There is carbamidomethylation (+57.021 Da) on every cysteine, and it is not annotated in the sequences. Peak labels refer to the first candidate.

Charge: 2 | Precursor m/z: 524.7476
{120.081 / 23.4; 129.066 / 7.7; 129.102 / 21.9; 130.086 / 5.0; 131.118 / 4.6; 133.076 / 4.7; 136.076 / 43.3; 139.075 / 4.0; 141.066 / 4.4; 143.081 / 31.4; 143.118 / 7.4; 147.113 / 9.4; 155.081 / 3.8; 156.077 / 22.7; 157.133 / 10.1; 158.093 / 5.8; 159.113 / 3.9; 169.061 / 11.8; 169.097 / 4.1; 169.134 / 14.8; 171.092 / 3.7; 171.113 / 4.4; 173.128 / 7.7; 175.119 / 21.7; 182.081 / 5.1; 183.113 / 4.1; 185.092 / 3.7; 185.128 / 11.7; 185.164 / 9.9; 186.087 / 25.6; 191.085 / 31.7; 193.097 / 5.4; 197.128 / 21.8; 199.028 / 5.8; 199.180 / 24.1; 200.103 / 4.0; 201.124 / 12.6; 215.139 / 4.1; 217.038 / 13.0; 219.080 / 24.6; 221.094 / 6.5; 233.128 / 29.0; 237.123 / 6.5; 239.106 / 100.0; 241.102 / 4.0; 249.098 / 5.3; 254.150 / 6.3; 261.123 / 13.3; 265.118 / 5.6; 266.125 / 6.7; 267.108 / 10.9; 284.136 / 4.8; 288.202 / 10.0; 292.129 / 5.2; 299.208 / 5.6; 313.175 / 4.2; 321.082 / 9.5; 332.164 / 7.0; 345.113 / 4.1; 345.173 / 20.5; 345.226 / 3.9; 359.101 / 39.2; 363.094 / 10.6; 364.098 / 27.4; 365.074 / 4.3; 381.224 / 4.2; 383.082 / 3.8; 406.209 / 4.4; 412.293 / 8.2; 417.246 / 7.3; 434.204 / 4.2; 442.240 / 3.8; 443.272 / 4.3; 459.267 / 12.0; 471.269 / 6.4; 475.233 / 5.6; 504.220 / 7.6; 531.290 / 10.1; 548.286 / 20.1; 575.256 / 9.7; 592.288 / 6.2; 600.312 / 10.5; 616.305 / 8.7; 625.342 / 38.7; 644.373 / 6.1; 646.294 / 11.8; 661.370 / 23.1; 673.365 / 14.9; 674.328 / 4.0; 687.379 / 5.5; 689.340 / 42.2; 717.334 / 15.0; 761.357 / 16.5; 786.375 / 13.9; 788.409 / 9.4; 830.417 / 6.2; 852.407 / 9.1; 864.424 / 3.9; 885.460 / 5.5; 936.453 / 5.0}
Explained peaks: [(156.077, "y1 +H"), (284.136, "y2 +Q"), (504.220, "y4 +GY"), (575.256, "y5 +A"), (646.294, "y6 +A"), (717.334, "y7 +A"), (830.417, "y8 +I"), (219.080, "b2 +SM"), (332.164, "b3 +I"), (266.125, "y2-H2O"), (267.108, "y2-NH3"), (191.085, "a2"), (136.076, "imm Y")]
Potential peptides:
1. SMIAAAGYQH | 0.95
PTMs: none; Chemical formula: C45H69N13O14S; Share of listed intensity explained: 17%; Bond coverage: 7 of 9; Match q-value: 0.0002; Protein's organism: Homo sapiens; Measured neutral mass: 1047.481 Da; Order not fixed by the main ion series: S1-M2, G7-Y8

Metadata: The sample was sourced from Homo sapiens. Experimental condition: strain: SMS-CTR; material: rhabdomyosarcoma cell line; genotype: HRAS Q61K mutant; extract: multiplexed kinase inhibitor bead enrichment. Enzyme used for proteolysis: trypsin. Run on Q Exactive HF, fragmented with HCD.